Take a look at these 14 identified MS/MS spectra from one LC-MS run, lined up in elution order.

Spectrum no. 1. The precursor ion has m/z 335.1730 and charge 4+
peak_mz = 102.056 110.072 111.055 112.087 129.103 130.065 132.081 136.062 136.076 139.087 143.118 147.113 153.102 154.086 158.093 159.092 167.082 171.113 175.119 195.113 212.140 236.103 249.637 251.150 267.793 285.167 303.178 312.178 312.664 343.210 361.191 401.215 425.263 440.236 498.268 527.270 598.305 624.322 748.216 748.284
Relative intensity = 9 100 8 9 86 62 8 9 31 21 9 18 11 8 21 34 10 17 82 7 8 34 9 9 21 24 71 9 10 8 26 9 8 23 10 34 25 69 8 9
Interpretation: KTWSNPPSHGAR
Reliability: very strong
Precursor error: -0.5 ppm
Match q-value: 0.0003
Marked peaks: 110.072 -> immonium H; 175.119 -> y1; 303.178 -> y3; 624.322 -> y6; 159.092 -> immonium W; 527.270 -> y5; 361.191 -> y7++; 285.167 -> y3-H2O; 440.236 -> y4; 158.093 -> y1-NH3; 312.664 -> y6++; 112.087 -> immonium R-NH3; 212.140 -> b2-H2O; 195.113 -> internal PP

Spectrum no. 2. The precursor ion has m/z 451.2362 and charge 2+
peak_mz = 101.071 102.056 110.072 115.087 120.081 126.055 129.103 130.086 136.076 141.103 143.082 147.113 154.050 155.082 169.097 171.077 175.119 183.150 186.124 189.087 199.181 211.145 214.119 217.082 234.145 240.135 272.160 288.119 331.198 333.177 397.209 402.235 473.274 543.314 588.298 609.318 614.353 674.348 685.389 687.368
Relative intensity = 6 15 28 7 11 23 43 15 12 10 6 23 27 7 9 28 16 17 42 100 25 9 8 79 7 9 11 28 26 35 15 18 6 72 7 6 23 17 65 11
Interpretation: SEAAPIGEK
Reliability: very strong
Precursor error: +2.9 ppm
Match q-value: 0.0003
Marked peaks: 189.087 -> a2; 217.082 -> b2; 543.314 -> y5; 685.389 -> y7; 129.103 -> y1-H2O; 333.177 -> y3; 288.119 -> b3; 147.113 -> y1; 614.353 -> y6; 183.150 -> internal PI-CO; 397.209 -> internal PIGE; 130.086 -> y1-NH3; 102.056 -> immonium E; 272.160 -> y5++; 141.103 -> internal AP-CO; 211.145 -> internal PI; 169.097 -> internal AP; 240.135 -> internal AAP; 115.087 -> internal AA-CO; 143.082 -> internal AA

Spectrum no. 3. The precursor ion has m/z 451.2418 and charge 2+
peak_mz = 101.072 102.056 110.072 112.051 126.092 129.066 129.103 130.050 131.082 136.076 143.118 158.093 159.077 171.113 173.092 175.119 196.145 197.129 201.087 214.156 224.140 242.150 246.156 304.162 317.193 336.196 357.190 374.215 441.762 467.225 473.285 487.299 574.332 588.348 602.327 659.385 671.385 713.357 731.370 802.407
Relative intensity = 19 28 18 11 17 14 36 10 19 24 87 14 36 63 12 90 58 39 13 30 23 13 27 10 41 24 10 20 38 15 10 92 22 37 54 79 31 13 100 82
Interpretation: VAEDIQAR
Reliability: very strong
Precursor error: +2.8 ppm
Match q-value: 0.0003
Marked peaks: 731.370 -> y6; 487.299 -> y4; 175.119 -> y1; 143.118 -> a2; 802.407 -> y7; 171.113 -> b2; 602.327 -> y5; 214.156 -> internal IQ-CO; 102.056 -> immonium E; 246.156 -> y2; 374.215 -> y3; 101.072 -> immonium Q; 158.093 -> y1-NH3; 713.357 -> y6-H2O; 201.087 -> internal AE; 242.150 -> internal IQ; 173.092 -> internal AE-CO; 357.190 -> y3-NH3

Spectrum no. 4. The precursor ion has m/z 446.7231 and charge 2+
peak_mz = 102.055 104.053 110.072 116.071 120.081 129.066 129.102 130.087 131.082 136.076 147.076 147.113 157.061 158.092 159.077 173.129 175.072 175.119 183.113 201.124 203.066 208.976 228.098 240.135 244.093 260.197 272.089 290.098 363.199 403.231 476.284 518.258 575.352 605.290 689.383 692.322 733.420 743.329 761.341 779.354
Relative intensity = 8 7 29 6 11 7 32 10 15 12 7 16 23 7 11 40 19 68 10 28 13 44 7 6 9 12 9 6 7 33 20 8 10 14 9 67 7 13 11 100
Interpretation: ISSSDIDR
Reliability: very strong
Precursor error: +2.1 ppm
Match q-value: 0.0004
Marked peaks: 779.354 -> y7; 175.119 -> y1; 692.322 -> y6; 173.129 -> a2; 403.231 -> y3; 201.124 -> b2; 157.061 -> internal SS-H2O; 175.072 -> internal SS; 605.290 -> y5; 203.066 -> internal SD; 761.341 -> y7-H2O; 183.113 -> b2-H2O; 272.089 -> internal SSD-H2O; 518.258 -> y4; 158.092 -> y1-NH3; 147.076 -> internal SS-CO; 290.098 -> internal SSD

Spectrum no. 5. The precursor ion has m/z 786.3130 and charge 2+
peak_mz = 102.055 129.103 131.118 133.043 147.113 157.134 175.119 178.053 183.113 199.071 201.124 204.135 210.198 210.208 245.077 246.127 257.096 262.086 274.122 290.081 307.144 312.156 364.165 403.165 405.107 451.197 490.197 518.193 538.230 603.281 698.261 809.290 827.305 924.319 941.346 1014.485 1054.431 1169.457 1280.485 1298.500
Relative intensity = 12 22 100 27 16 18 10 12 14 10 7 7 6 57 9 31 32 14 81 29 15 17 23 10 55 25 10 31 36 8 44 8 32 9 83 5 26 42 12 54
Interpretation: LC[Carbamidomethyl]EDINEC[Carbamidomethyl]SSGC[Carbamidomethyl]K
Reliability: very strong
Precursor error: +3.3 ppm
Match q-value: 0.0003
Marked peaks: 941.346 -> y8; 274.122 -> b2; 405.107 -> internal C[Carbamidomethyl]ED; 1298.500 -> y11; 698.261 -> y6; 1169.457 -> y10; 538.230 -> y5; 827.305 -> y7; 246.127 -> a2; 518.193 -> b4; 290.081 -> internal C[Carbamidomethyl]E; 133.043 -> immonium C(cam); 1054.431 -> y9; 451.197 -> y4; 364.165 -> y3; 129.103 -> y1-H2O; 147.113 -> y1; 307.144 -> y2; 262.086 -> internal C[Carbamidomethyl]E-CO; 1280.485 -> y11-H2O; 102.055 -> immonium E; 403.165 -> b3; 490.197 -> a4; 924.319 -> y8-NH3; 245.077 -> internal ED; 809.290 -> y7-H2O

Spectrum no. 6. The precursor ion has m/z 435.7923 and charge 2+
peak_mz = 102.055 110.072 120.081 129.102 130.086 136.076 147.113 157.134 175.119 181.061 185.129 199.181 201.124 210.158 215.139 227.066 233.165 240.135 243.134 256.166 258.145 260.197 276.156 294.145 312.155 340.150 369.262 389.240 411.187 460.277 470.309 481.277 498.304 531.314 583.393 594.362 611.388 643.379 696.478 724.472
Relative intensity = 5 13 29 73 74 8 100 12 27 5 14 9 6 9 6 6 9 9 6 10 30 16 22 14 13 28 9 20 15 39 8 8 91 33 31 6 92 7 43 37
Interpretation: RIVELLK
Reliability: strong
Precursor error: +0.2 ppm
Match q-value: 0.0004
Marked peaks: 147.113 -> y1; 611.388 -> b5; 498.304 -> b4; 130.086 -> y1-NH3; 129.102 -> y1-H2O; 696.478 -> a6; 724.472 -> b6; 583.393 -> a5; 260.197 -> y2; 369.262 -> b3; 481.277 -> b4-NH3; 470.309 -> a4; 243.134 -> internal EL; 215.139 -> internal EL-CO; 594.362 -> b5-NH3; 102.055 -> immonium E

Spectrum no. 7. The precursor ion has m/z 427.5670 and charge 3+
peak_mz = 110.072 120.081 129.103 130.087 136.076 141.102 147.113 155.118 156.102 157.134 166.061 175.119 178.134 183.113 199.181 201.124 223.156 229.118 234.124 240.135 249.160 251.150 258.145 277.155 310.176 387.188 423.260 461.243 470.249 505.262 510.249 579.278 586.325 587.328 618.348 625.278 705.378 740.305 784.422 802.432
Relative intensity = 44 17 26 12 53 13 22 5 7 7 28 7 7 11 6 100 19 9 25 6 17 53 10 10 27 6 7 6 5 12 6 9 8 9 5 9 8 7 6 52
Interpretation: DLLHPSLTQEK
Reliability: very strong
Precursor error: +1.5 ppm
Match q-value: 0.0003
Marked peaks: 201.124 -> a2; 251.150 -> internal LH; 802.432 -> y7; 110.072 -> immonium H; 129.103 -> y1-H2O; 147.113 -> y1; 223.156 -> internal LH-CO; 505.262 -> y4; 130.087 -> y1-NH3; 258.145 -> y2-H2O; 229.118 -> b2; 705.378 -> y6; 240.135 -> b4++; 387.188 -> y3-NH3; 784.422 -> y7-H2O; 618.348 -> y5; 470.249 -> y8++

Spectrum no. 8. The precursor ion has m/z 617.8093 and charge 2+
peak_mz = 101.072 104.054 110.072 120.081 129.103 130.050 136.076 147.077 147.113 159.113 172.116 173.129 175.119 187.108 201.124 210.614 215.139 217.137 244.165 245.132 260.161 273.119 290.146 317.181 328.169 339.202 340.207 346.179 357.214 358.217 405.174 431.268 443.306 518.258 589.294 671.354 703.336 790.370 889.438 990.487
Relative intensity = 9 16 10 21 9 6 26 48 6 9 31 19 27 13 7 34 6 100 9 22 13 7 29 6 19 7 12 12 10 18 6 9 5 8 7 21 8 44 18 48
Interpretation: MITVSNAIDDR
Reliability: very strong
Precursor error: +1.4 ppm
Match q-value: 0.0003
Marked peaks: 217.137 -> a2; 990.487 -> y9; 790.370 -> y7; 290.146 -> y2; 175.119 -> y1; 245.132 -> b2; 173.129 -> internal TV-CO; 328.169 -> b3-H2O; 889.438 -> y8; 104.054 -> immonium M; 187.108 -> internal VS; 346.179 -> b3; 159.113 -> internal VS-CO; 703.336 -> y6; 518.258 -> y4; 201.124 -> internal TV; 589.294 -> y5; 273.119 -> y2-NH3; 405.174 -> y3; 215.139 -> internal IT

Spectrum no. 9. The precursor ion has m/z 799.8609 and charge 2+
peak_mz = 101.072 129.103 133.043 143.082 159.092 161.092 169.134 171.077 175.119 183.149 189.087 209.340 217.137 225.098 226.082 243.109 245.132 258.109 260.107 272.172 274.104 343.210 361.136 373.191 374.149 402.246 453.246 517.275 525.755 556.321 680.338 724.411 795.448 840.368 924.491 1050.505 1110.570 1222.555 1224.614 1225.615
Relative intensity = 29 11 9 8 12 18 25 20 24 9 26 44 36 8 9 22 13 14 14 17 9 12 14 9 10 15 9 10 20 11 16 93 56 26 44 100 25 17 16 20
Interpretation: TSSTGDPLC[Carbamidomethyl]YDLNR
Reliability: very strong
Precursor error: +1.9 ppm
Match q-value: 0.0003
Marked peaks: 1050.505 -> y8; 189.087 -> b2; 840.368 -> y6; 175.119 -> y1; 171.077 -> b2-H2O; 525.755 -> y8++; 161.092 -> a2; 1222.555 -> y10; 680.338 -> y5; 402.246 -> y3; 258.109 -> b3-H2O; 361.136 -> internal STGD; 517.275 -> y4; 133.043 -> immonium C(cam); 274.104 -> internal TGD
Apparently also in the isolation window: IMQNWEAPAGGVAPR [z=2] - 245.132 -> b2; 272.172 -> y2; 343.210 -> y3; 373.191 -> b3; 556.321 -> y6; 724.411 -> y8; 795.448 -> y9; 924.491 -> y10; 1110.570 -> y11; 1224.614 -> y12

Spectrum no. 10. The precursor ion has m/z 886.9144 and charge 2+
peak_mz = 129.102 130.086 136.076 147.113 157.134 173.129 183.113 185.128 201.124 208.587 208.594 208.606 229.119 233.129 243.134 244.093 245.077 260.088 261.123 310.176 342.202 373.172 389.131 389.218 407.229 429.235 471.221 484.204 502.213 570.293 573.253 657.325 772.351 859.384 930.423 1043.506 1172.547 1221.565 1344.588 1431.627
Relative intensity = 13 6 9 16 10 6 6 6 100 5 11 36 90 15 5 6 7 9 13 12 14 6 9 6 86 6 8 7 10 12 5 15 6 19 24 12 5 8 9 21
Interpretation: DLISGDELASDSYPYK
Reliability: very strong
Precursor error: -0.6 ppm
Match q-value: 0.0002
Marked peaks: 201.124 -> a2; 229.119 -> b2; 407.229 -> y3; 930.423 -> y8; 1431.627 -> y13; 859.384 -> y7; 147.113 -> y1; 657.325 -> y5; 233.129 -> internal YP-CO; 342.202 -> b3; 261.123 -> internal YP; 129.102 -> y1-H2O; 310.176 -> y2; 570.293 -> y4; 1043.506 -> y9; 157.134 -> internal LA-CO; 260.088 -> internal SGD; 1344.588 -> y12; 136.076 -> immonium Y; 389.131 -> internal SGDE; 245.077 -> internal DE; 185.128 -> internal LA; 130.086 -> y1-NH3; 389.218 -> y3-H2O; 772.351 -> y6; 373.172 -> internal ISGD; 429.235 -> b4; 243.134 -> internal EL; 1172.547 -> y10

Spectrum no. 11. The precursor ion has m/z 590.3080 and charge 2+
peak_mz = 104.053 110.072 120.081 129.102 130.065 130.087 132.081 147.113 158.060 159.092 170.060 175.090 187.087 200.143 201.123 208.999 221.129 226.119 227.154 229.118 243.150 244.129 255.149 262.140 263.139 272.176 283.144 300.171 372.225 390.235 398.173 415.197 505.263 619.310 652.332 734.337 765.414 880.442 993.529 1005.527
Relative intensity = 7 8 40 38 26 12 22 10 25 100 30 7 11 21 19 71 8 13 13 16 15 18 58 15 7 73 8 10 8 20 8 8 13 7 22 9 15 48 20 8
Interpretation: WLDLFDKDK
Reliability: very strong
Precursor error: +3.6 ppm
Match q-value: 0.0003
Protein match: EF-hand domain-containing protein (BOX15_Mlig027993g1, A0A267H2Z4)
Organism: Macrostomum lignano
Marked peaks: 159.092 -> immonium W; 272.176 -> a2; 880.442 -> y7; 120.081 -> immonium F; 129.102 -> y1-H2O; 652.332 -> y5; 390.235 -> y3; 993.529 -> y8; 201.123 -> internal LD-CO; 244.129 -> y2-H2O; 229.118 -> internal LD; 262.140 -> y2; 765.414 -> y6; 505.263 -> y4; 130.087 -> y1-NH3; 147.113 -> y1; 300.171 -> b2; 372.225 -> y3-H2O; 415.197 -> b3

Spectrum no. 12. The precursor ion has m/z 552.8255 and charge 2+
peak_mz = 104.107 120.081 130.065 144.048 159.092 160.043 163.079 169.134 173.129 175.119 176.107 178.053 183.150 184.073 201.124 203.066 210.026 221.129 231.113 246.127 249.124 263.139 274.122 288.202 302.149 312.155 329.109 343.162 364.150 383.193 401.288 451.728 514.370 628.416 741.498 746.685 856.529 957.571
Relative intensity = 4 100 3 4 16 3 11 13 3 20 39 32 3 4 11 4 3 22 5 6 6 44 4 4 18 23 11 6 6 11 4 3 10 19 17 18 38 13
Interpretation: FTDLNLILR
Reliability: very strong
Precursor error: +2.3 ppm
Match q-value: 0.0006
Protein match: Reverse transcriptase domain-containing protein (A0A1I8GJT8)
Organism: Macrostomum lignano
Marked peaks: 120.081 -> immonium F; 856.529 -> y7; 221.129 -> a2; 175.119 -> y1; 628.416 -> y5; 741.498 -> y6; 957.571 -> y8; 514.370 -> y4; 364.150 -> b3; 249.124 -> b2; 343.162 -> internal DLN; 231.113 -> b2-H2O; 288.202 -> y2; 401.288 -> y3

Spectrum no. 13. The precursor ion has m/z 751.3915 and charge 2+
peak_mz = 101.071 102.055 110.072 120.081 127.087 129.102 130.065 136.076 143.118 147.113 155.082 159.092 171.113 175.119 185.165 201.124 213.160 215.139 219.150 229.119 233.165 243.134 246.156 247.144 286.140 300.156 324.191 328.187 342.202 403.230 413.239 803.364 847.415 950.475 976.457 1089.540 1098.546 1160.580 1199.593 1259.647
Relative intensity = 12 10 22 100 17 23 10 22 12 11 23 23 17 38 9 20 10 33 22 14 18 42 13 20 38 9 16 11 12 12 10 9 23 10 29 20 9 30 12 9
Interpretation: ELVALESLEDLDR
Reliability: very strong
Precursor error: +0.9 ppm
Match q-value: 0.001
Marked peaks: 243.134 -> b2; 175.119 -> y1; 215.139 -> a2; 1160.580 -> y10; 976.457 -> y8; 847.415 -> y7; 1089.540 -> y9; 324.191 -> b3-H2O; 403.230 -> y3; 342.202 -> b3; 102.055 -> a1; 413.239 -> b4; 1259.647 -> y11

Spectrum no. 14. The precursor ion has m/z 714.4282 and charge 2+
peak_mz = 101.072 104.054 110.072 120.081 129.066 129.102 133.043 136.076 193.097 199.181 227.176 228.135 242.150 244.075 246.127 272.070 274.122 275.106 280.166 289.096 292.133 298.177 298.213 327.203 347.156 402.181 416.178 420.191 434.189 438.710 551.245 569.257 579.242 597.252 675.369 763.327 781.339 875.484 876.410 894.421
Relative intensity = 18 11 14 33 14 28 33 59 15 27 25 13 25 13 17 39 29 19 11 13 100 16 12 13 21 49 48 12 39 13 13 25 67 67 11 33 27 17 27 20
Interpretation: LLAAALSLASDIAAK
Reliability: strong
Precursor error: +1.6 ppm
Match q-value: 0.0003
Marked peaks: 129.102 -> y1-H2O; 199.181 -> a2; 227.176 -> b2; 875.484 -> y9; 298.213 -> b3; 675.369 -> y7

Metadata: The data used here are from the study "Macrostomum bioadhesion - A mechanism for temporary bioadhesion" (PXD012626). The biological source of the sample is Macrostomum lignano. The study identifies the proteins behind temporary adhesion in the flatworm Macrostomum lignano. Adhesive footprints from intact and tail-amputated worms, deglycosylated tail tissue, and lectin PNA pull-downs with blocked-lectin controls were analysed by LC-MS/MS after digestion with different proteases. Conditions of this sample: strain: DV1; material: tail tissue; extract: deglycosylated. enzyme=trypsin. Acquisition: HCD on Q Exactive.